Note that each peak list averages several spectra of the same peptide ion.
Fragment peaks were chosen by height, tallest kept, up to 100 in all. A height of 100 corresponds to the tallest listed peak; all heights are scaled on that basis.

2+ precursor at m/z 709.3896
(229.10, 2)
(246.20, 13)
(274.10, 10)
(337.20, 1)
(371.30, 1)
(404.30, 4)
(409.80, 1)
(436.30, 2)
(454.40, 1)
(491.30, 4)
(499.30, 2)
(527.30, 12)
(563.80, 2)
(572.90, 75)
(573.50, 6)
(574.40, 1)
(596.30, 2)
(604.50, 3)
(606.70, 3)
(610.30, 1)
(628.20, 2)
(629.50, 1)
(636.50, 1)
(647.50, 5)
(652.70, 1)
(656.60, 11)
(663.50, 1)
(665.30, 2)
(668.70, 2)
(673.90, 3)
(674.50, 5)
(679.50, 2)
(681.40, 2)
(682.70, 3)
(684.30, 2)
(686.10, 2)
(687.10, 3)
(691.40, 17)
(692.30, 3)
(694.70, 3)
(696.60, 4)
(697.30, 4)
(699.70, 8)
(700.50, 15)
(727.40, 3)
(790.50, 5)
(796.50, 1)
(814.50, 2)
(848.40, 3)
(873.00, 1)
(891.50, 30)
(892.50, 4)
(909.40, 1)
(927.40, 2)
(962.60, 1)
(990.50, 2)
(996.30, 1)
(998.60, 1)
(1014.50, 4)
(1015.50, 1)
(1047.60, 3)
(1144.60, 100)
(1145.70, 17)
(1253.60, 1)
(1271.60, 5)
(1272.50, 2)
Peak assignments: 246.20 -> y2 +VK, 404.30 -> y4 +SA, 491.30 -> y5 +S, 604.50 -> y6 +I, 691.40 -> y7 +S, 790.50 -> y8 +V, 891.50 -> y9 +T, 990.50 -> y10 +V, 1047.60 -> y11 +G, 1144.60 -> y12 +P, 572.90 -> y12^2, 274.10 -> b2 +C[+57.0215]L, 527.30 -> b5 +PGV, 628.20 -> b6 +T, 727.40 -> b7 +V, 1014.50 -> b10 +SIS, 1271.60 -> b13 +SAV, 674.50 -> y7-NH3, 563.80 -> y12-H2O^2, 499.30 -> a5, 700.50 -> prec-H2O^2, 692.30 -> y7 isotope, 892.50 -> y9 isotope, 1015.50 -> b10 isotope, 1145.70 -> y12 isotope, 1272.50 -> b13 isotope
Candidates:
#1 C[+57.0215]LPGVTVSISSAVK | 99%
Modifications: carbamidomethylation on C1
Molecular formula: C61H108N16O20S
Calculated monoisotopic mass: 1416.7647 Da
Bond coverage: 11 of 13
Residues the ladder does not order: C1-L2, S11-A12

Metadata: Organism: Schizosaccharomyces pombe. Dissociation method: CID. MS2 resolution: low (0.5 m/z tolerance).